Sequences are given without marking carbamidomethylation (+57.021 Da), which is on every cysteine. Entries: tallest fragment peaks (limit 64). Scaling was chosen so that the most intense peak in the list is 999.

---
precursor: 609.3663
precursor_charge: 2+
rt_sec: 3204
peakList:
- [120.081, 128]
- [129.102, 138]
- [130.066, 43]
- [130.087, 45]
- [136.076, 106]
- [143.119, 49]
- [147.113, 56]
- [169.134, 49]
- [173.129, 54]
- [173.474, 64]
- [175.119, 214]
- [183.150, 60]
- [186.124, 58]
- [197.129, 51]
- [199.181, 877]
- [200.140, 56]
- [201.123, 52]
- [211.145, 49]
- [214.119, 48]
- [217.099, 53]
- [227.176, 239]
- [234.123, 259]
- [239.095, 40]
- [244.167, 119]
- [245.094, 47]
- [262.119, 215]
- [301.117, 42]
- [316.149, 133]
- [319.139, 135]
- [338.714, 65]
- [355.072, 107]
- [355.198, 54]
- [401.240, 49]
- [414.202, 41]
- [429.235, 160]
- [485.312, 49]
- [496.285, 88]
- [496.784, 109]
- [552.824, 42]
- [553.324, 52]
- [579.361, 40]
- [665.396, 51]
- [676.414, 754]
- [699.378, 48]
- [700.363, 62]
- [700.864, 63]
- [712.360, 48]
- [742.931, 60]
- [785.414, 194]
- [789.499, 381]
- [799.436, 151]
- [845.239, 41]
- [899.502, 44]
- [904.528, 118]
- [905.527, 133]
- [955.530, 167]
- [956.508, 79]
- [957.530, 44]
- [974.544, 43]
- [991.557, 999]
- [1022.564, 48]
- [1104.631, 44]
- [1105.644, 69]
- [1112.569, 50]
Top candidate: LISDLPIYKR
Est. probability: 0.70
Other candidates: LISDLPLYKR 0.25
The I/L forms fit the peaks equally well.
Observed mass: 1216.718 Da
Annotation (best match):
mz,ion
136.08,imm Y
173.13,int. IS-CO
175.12,y1
183.15,int. LP-CO
199.18,a2
201.12,int. IS
211.15,int. LP
227.18,b2
316.15,int. ISD
338.71,y5^2
401.24,a4
429.24,b4
496.29,y8^2
496.78,y8^2+i
552.82,y9^2
553.32,y9^2+i
579.36,y4
676.41,y5
789.50,y6
904.53,y7
905.53,y7+i
991.56,y8
1104.63,y9

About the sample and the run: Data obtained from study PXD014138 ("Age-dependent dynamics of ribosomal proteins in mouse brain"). Species: Mus musculus. Recorded for this sample: strain: CD-1 IGS. The protease here was trypsin. MS/MS acquired on Orbitrap Fusion.